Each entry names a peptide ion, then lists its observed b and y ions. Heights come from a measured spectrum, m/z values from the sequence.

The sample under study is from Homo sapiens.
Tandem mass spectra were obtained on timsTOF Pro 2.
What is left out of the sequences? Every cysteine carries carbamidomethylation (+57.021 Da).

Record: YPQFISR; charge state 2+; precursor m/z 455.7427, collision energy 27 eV
262.151   10 <y2>
375.235   14 <y3>
389.182   8 <b3>
522.303   100 <y4>
536.250   3 <b4>
649.334   6 <b5>
650.362   64 <y5>
736.366   11 <b6>
747.415   17 <y6>

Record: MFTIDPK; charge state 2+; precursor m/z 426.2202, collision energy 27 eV
244.166   99 <y2>
279.116   8 <b2>
359.193   33 <y3>
380.164   21 <b3>
472.277   14 <y4>
573.324   100 <y5>
608.275   4 <b5>
720.393   99 <y6>

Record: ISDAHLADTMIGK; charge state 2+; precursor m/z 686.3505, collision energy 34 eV
316.150   50 <b3>
387.187   39 <b4>
448.259   21 <y4>
524.246   100 <b5>
549.307   19 <y5>
637.330   52 <b6>
664.333   75 <y6>
708.367   53 <b7>
735.371   19 <y7>
823.394   35 <b8>
848.455   23 <y8>
924.442   41 <b9>
985.514   41 <y9>
1055.483   50 <b10>
1056.551   40 <y10>
1168.567   25 <b11>
1225.588   26 <b12>
1258.610   9 <y12>

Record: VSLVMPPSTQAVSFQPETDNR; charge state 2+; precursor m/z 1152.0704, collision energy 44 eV
530.301   59 <b5>
731.332   73 <y6>
811.438   100 <b8>
1006.459   75 <y8>
1093.491   73 <y9>
1111.582   31 <b11>

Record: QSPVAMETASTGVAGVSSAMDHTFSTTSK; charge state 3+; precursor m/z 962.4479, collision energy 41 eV
483.256   53 <b5>
523.272   53 <y5>
614.297   33 <b6>
656.796   33 <y12(2+)>
670.341   55 <y6>
700.312   36 <y13(2+)>
743.339   46 <b7>
771.388   11 <y7>
813.875   84 <y16(2+)>
844.387   26 <b8>
891.920   100 <y18(2+)>
985.960   66 <y20(2+)>
1021.478   93 <y21(2+)>
1023.474   66 <y9>
1072.002   49 <y22(2+)>
1136.524   62 <y23(2+)>
1202.044   40 <y24(2+)>
1225.552   39 <y11>
1237.562   48 <y25(2+)>
1335.623   53 <y27(2+)>
1399.616   45 <y13>

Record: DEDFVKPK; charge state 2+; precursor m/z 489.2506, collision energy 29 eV
244.166   54 <y2>
245.077   57 <b2>
360.104   81 <b3>
372.261   74 <y3>
471.329   50 <y4>
507.172   90 <b4>
606.241   27 <b5>
618.397   59 <y5>
733.424   100 <y6>
734.336   15 <b6>
831.388   17 <b7>
862.467   17 <y7>

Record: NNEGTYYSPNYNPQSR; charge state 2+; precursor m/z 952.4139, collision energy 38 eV
262.151   28 <y2>
358.136   100 <b3>
390.210   37 <y3>
415.157   32 <b4>
487.262   61 <y4>
516.205   54 <b5>
601.305   61 <y5>
679.268   93 <b6>
764.369   39 <y6>
842.332   14 <b7>
878.411   36 <y7>
929.364   94 <b8>
975.464   60 <y8>
1062.496   54 <y9>
1225.560   30 <y10>
1303.523   10 <b11>
1388.623   38 <y11>
1417.566   10 <b12>
1489.671   28 <y12>

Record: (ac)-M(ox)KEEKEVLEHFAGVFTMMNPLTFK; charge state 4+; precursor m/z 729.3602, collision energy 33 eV
425.728   85 <y7(2+)>
523.265   49 <b8(2+)>
729.850   100 <b11(2+)>
843.414   91 <b14(2+)>
870.934   45 <y15(2+)>
935.455   71 <y16(2+)>
1045.523   35 <b8>
1082.537   49 <y9>

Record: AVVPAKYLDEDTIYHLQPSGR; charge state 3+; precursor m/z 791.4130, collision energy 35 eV
270.181   62 <b3>
397.717   52 <y7(2+)>
416.225   41 <y4>
479.249   54 <y8(2+)>
544.284   90 <y5>
566.366   50 <b6>
586.315   54 <y10(2+)>
657.368   58 <y6>
729.429   25 <b7>
765.863   65 <y13(2+)>
794.427   60 <y7>
822.405   54 <y14(2+)>
858.436   59 <b15(2+)>
903.936   49 <y15(2+)>
914.978   56 <b16(2+)>
957.490   37 <y8>
957.540   20 <b9>
967.984   10 <y16(2+)>
979.007   35 <b17(2+)>
1003.503   54 <y17(2+)>
1052.029   100 <y18(2+)>
1070.574   22 <y9>
1101.563   9 <y19(2+)>

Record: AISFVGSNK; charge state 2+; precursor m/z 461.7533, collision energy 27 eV
261.156   8 <y2>
348.188   21 <y3>
405.209   17 <y4>
504.278   21 <y5>
518.297   16 <b5>
575.319   8 <b6>
651.346   16 <y6>
662.351   7 <b7>
738.378   100 <y7>
776.394   7 <b8>
851.462   6 <y8>

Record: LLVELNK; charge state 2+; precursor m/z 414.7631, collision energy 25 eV
227.175   21 <b2>
261.156   23 <y2>
326.244   18 <b3>
374.240   34 <y3>
455.286   4 <b4>
503.282   76 <y4>
602.351   100 <y5>
715.435   96 <y6>